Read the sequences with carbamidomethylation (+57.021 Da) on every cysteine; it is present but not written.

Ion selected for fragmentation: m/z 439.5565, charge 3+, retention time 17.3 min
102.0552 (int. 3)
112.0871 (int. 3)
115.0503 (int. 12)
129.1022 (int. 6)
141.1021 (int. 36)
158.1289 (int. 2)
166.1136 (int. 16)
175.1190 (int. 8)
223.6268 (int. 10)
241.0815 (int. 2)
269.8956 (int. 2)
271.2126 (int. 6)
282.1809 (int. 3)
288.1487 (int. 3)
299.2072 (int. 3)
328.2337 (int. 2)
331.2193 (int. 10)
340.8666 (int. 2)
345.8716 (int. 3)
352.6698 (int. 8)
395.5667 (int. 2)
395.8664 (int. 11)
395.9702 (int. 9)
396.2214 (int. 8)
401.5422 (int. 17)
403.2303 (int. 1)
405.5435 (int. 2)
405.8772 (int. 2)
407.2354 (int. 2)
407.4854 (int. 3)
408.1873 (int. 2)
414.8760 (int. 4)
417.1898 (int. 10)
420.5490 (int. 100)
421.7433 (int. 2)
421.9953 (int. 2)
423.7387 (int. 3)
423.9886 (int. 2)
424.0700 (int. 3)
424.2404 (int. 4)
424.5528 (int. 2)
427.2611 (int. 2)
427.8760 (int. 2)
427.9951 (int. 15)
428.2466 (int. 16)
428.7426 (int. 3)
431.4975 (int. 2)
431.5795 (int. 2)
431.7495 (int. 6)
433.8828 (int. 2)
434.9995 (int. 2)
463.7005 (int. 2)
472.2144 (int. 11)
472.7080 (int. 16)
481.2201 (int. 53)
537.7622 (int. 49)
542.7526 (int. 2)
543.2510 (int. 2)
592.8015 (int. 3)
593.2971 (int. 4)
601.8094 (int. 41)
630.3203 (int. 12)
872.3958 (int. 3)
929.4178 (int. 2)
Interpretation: K(gg)LQEEEDRR
Match confidence: high, 99%
PTMs: a diglycine remnant of ubiquitin on K1; Matched intensity: 36%
Labelled peaks: 481.2201: y7^2, 537.7622: y8^2, 166.1136: y2^2, 472.7080: y7-NH3^2, 472.2144: y7-H2O^2, 223.6268: y3^2, 417.1898: y6^2, 331.2193: y2, 175.1190: y1, 352.6698: y5^2, 288.1487: y4^2, 112.0871: immonium R-NH3, 102.0552: immonium E, 328.2337: a2, 433.8828: p-NH3^3, 408.1873: y6-H2O^2

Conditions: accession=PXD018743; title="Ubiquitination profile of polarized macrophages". Species of origin: Mus musculus. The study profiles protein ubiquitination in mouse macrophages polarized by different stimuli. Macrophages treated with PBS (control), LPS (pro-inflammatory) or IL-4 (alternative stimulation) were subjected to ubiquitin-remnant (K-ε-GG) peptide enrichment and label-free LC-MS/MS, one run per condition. Experimental condition: material: macrophages; treatment: lipopolysaccharide; extract: K-ε-GG ubiquitin remnant peptide enrichment. The enzyme used for digestion was trypsin. Recorded with HCD fragmentation (instrument: Q Exactive).